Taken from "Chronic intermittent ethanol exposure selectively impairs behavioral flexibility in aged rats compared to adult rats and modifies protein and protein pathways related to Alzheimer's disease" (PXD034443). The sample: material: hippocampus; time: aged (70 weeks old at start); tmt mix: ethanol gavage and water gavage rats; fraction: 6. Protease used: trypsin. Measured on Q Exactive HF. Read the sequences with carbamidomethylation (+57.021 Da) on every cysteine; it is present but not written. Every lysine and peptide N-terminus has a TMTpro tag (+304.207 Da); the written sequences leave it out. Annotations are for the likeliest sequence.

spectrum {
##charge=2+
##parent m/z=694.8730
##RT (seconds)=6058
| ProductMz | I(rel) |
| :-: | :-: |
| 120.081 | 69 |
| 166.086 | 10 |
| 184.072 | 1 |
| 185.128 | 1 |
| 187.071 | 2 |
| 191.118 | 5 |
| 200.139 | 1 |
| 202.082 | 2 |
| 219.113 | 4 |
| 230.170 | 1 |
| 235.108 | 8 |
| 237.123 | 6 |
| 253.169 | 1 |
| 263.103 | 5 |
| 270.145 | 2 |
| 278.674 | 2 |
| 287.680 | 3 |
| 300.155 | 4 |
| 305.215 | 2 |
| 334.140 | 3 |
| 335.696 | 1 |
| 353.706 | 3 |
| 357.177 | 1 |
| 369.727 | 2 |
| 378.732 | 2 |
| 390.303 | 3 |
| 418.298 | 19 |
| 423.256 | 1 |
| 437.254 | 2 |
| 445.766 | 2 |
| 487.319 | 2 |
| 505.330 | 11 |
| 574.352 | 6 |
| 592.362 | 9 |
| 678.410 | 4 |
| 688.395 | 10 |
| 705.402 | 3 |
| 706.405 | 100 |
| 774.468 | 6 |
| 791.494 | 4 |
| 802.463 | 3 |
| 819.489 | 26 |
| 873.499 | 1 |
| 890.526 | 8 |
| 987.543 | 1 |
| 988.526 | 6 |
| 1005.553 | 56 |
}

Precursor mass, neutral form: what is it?
Using (m/z − 1.00728) × 2, the mass is 1387.731 Da.

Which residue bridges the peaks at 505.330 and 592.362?
The step is 87.032; serine (S) has residue mass 87.032 and matches it.

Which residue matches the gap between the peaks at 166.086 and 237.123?
Gap of 71.037 observed, consistent with residue mass 71.037 for alanine (A).

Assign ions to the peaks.
imm. F = 120.081, y1 = 166.086, SN-H2O internal = 184.072, LA internal = 185.128, AD internal = 187.071, SN internal = 202.082, y2-H2O = 219.113, DF-CO internal = 235.108, y2 = 237.123, DF internal = 263.103, LAD internal = 300.155, intact tag = 305.215, ADF internal = 334.140, a1 = 390.303, b1 = 418.298, b2-H2O = 487.319, b2 = 505.330, b3-H2O = 574.352, b3 = 592.362, a4 = 678.410, b4-H2O = 688.395, b4 = 706.405, a5 = 791.494, b5-NH3 = 802.463, b5 = 819.489, b6-NH3 = 873.499, b6 = 890.526, b7-H2O = 987.543, b7-NH3 = 988.526, b7 = 1005.553

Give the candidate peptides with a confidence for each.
{"ISSNLADFAF": "secure"}

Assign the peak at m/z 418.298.
What appears at m/z 418.298 is b1, namely the first residue (I), charge 1+.

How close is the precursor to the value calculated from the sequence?
That is an error of +0.5 ppm, since the calculated m/z is 694.8727.

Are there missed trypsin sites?
Count: 0.